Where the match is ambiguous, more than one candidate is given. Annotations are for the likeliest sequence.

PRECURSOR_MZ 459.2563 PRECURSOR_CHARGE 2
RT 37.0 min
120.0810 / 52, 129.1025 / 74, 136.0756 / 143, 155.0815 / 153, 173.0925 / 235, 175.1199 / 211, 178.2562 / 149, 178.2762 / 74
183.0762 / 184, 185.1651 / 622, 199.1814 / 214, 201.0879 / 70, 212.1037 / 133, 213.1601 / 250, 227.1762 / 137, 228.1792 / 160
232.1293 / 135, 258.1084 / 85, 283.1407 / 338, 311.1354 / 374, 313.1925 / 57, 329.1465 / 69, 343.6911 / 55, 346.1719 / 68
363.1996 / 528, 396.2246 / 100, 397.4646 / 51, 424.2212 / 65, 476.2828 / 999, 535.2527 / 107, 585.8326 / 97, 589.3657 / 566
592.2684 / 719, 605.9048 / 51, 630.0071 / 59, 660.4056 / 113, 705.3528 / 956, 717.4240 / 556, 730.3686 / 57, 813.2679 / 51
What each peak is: 175.1199 [y1+ +R], 363.1996 [y3+ +ST], 476.2828 [y4+ +I], 589.3657 [y5+ +I], 660.4056 [y6+ +A], 717.4240 [y7+ +G], 201.0879 [b2+ +EA], 258.1084 [b3+ +G], 329.1465 [b4+ +A], 346.1719 [y3-NH3+], 183.0762 [b2-H2O+], 311.1354 [b4-H2O+], 424.2212 [b5-H2O+], 173.0925 [a2+], 199.1814 [int II-CO], 227.1762 [int II]
Sequence: EAGAIISTR (very high, 99%)
Modified residues: none
Chemical formula: C38H68N12O14
Intensity explained: 49%
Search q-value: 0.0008
Neutral mass: 916.498 Da

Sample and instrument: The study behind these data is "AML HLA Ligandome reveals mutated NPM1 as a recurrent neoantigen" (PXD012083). The biological material was derived from Homo sapiens. Cell lysis, HLA class I capture with W6/32 or HLA-DR capture with L243 on Protein A Sepharose, acetic acid elution, MWCO filtration, C18 StageTip desalting; nanoLC-MS/MS on in-house C18 columns, Orbitrap Elite (patients) or Fusion Lumos (cell lines). Sample details: clinical group: acute myeloid leukemia; extract: HLA-bound peptides (immunoprecipitation). The workflow contained no protease digestion step. Which fragmentation method? HCD.